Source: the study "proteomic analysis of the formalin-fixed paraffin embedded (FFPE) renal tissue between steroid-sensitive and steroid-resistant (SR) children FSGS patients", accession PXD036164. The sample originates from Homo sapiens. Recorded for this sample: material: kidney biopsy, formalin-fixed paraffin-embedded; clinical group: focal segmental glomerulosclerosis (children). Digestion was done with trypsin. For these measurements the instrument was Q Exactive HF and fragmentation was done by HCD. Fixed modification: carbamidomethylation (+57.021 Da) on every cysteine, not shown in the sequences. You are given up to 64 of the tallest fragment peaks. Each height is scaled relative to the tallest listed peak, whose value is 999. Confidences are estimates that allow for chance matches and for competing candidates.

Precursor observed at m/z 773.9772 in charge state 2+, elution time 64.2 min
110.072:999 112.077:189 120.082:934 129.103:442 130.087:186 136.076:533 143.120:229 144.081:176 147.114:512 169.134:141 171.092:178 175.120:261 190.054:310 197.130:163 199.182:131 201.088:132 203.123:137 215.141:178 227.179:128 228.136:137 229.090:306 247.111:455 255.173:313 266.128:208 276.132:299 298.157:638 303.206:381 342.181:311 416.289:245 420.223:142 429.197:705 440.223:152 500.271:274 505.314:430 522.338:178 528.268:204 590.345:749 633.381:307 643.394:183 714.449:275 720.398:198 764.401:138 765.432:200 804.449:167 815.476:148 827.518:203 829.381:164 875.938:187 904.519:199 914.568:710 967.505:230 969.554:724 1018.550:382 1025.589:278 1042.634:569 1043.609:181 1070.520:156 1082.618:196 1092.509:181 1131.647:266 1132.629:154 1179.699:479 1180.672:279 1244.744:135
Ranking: {"(+27.99)-LLIHQSLAGGIIGVK": "possible"}
Ion assignments: 110.07 = immonium H, 129.10 = y1-H2O+, 130.09 = y1-NH3+, 147.11 = y1+, 227.18 = a2+, 228.14 = internal-GGI, 255.17 = b2+, 266.13 = internal-HQ, 303.21 = y3+, 416.29 = y4+, 505.31 = b4+, 590.35 = y12++, 633.38 = b5+, 714.45 = y8+, 720.40 = b6+, 815.48 = b7-H2O+, 904.52 = b8+, 914.57 = y10+, 1018.55 = b10+, 1025.59 = y11-NH3+, 1042.63 = y11+, 1131.65 = b11+, 1179.70 = y12+, 1244.74 = b12+